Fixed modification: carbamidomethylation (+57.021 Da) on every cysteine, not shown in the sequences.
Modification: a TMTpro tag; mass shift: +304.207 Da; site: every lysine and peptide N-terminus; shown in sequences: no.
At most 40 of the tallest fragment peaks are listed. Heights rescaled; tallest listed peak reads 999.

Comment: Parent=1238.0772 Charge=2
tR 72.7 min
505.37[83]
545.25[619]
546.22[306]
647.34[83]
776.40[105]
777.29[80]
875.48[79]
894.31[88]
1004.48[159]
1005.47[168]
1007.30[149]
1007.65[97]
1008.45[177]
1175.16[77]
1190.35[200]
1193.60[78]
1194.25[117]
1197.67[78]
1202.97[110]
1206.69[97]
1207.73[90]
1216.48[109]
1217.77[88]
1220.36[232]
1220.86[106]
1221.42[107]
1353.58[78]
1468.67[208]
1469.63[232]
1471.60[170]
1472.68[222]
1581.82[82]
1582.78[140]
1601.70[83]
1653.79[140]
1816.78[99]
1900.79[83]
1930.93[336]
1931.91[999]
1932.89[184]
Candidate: EAAAEVEGYEDLAYDPSGER
Probability: 90%
Precursor mass error: -0.5 ppm
Residues whose order the peaks leave open: E1-A2, G8-E10, A13-D15, P16-R20
Fragment annotation: 545.25 = y5; 894.31 = y8; 1007.65 = y9; 1471.60 = y13; 505.37 = b2; 647.34 = b4; 776.40 = b5; 875.48 = b6; 1004.48 = b7; 1353.58 = b10; 1468.67 = b11; 1581.82 = b12; 1930.93 = b15; 1206.69 = b9-H2O; 1207.73 = b9-H2O isotope; 1469.63 = b11 isotope

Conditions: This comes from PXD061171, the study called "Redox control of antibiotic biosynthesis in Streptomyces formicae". Derived from Streptomyces formicae. Sample conditions: material: whole-cell biomass; medium: SFM agar; time: 5 days growth. Cleaved with trypsin. MS/MS on Orbitrap Eclipse, fragmentation by CID. Fragments were measured at unit resolution, so match them within 0.5 m/z.